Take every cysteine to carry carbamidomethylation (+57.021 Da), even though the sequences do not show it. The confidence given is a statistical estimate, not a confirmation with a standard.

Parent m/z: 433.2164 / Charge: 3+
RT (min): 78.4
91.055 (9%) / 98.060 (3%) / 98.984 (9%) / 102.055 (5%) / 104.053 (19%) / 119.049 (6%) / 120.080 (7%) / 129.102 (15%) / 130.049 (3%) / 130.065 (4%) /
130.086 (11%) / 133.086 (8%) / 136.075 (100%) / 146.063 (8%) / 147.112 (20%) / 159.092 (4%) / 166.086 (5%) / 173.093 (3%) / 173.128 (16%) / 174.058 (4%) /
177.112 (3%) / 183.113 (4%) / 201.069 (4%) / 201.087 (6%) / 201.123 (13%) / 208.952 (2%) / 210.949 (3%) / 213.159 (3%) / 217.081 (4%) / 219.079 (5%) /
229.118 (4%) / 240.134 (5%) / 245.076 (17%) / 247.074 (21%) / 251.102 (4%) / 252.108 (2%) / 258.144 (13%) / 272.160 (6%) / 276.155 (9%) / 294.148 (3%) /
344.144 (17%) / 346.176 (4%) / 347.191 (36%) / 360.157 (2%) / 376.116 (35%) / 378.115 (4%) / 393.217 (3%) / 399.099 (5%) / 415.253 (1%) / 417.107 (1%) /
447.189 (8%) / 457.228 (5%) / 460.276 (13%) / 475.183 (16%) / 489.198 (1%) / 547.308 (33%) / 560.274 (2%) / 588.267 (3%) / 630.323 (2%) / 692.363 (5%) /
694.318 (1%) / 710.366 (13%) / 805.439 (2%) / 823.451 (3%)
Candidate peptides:
1. MDEVLYSIAEK, probability 0.99
Intensity explained: 81%; Protein: Thioredoxin-like protein 4A (TXNL4A, P83876); Organism: Homo sapiens; Neutral mass: 1296.627 Da; Stretches of unproven order: M1-D2
Assigned peaks: imm E = 102.06, imm M = 104.05, y1-H2O = 129.10, y1-NH3 = 130.09, imm Y = 136.08, y1 = 147.11, int. AE-CO = 173.09, int. SI-CO = 173.13, int. SI-H2O = 183.11, int. AE = 201.09, int. SI = 201.12, int. VL = 213.16, int. DE-CO = 217.08, a2 = 219.08, int. EV = 229.12, int. DE = 245.08, b2 = 247.07, int. YS = 251.10, y2-H2O = 258.14, int. SIA = 272.16, y2 = 276.16, int. DEV = 344.14, y3 = 347.19, b3 = 376.12, a4 = 447.19, int. DEVL = 457.23, y4 = 460.28, b4 = 475.18, y5 = 547.31, a5 = 560.27, b5 = 588.27, y6-H2O = 692.36, y6 = 710.37, y7-H2O = 805.44, y7 = 823.45

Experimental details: Sampled organism(s): Homo sapiens. Experimental condition: strain: K562; treatment: none (nuclear proteome); extract: nuclear extract, FASP digest; method: label-free, SAX fractionation; fraction: SAX pH 3. Proteolysis was carried out with trypsin. Dissociation method: HCD.